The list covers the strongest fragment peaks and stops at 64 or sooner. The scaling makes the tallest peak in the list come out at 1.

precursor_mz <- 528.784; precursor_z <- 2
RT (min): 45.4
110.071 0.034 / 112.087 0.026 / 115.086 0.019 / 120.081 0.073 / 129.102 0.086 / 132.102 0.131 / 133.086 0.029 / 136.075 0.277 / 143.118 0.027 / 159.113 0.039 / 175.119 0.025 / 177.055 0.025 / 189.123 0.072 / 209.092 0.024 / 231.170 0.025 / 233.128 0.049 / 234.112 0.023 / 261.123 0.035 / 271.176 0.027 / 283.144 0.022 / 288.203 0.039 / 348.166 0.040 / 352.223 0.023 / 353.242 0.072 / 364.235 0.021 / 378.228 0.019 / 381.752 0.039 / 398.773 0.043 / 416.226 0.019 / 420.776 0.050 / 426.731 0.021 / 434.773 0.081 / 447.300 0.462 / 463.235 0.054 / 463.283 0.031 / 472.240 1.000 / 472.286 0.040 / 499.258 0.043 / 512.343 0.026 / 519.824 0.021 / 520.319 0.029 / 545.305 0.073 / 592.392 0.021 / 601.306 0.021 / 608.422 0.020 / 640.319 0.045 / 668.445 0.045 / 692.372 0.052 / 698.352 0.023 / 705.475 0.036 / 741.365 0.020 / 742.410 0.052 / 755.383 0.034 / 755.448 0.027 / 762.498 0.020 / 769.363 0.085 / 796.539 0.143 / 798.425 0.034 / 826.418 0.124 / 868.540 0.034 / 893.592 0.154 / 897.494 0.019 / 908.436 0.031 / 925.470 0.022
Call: [-17.0265]-QPRFGAERL
Confidence in the match: 99%
Chemical formula: C47H73N15O13 | Monoisotopic mass: 1055.5512 Da | Cleavages seen: 6 of 8 | Species: Homo sapiens
What each peak is: 112.087 immonium R-17, 120.081 immonium F, 132.102 y1, 209.092 b2, 271.176 y2-17, 288.203 y2, 348.166 b3-17, 416.226 y7-17(2+), 463.235 b8(2+), 545.305 y5, 640.319 b6, 692.372 y6, 741.365 a7, 769.363 b7, 908.436 b8-17, 925.470 b8

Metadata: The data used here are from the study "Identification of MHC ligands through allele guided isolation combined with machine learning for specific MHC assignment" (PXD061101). The specimen is from Homo sapiens. Experimental condition: strain: LP-1; material: cell line MHC class I immunopeptides; extract: 35% acetonitrile C18 elution. No enzymatic digestion preceded the measurement of these peptides. Recorded with HCD fragmentation (instrument: Q Exactive).